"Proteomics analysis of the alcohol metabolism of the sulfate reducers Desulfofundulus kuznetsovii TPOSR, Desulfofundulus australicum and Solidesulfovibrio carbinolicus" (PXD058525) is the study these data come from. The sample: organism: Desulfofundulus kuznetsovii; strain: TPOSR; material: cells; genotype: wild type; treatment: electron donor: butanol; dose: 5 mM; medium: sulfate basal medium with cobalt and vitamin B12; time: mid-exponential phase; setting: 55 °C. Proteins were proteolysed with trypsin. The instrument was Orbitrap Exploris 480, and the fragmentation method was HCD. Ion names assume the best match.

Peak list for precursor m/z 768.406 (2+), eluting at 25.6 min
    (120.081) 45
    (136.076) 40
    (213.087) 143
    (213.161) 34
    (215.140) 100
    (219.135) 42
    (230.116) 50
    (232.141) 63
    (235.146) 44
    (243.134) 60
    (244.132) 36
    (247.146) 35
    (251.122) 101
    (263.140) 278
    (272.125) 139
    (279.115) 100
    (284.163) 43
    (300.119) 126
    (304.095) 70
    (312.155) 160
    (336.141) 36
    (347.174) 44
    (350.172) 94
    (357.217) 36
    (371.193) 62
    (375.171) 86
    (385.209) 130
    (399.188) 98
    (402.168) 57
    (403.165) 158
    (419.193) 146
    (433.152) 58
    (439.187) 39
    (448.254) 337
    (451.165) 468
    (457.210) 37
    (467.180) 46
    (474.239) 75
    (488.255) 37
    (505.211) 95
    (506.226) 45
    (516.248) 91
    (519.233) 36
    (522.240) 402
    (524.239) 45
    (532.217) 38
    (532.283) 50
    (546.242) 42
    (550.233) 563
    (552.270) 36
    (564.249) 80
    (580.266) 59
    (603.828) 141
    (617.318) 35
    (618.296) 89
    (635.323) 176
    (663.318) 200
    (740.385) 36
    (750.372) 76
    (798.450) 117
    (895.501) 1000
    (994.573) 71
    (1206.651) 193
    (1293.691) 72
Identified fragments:
232.141 → y2
798.450 → y7
895.501 → y8
448.254 → y8^2+
994.573 → y9
1206.651 → y11
603.828 → y11^2+
1293.691 → y12
243.134 → b2
312.155 → b3-18
524.239 → b5-18
215.140 → a2
300.119 → int. SPD
399.188 → int. SPDV
Peptide candidates:
- EISPDVPPQLIDGR, probability 0.99
Monoisotopic mass: 1534.7991 Da; Matched intensity: 34%; Precursor neutral mass: 1534.797 Da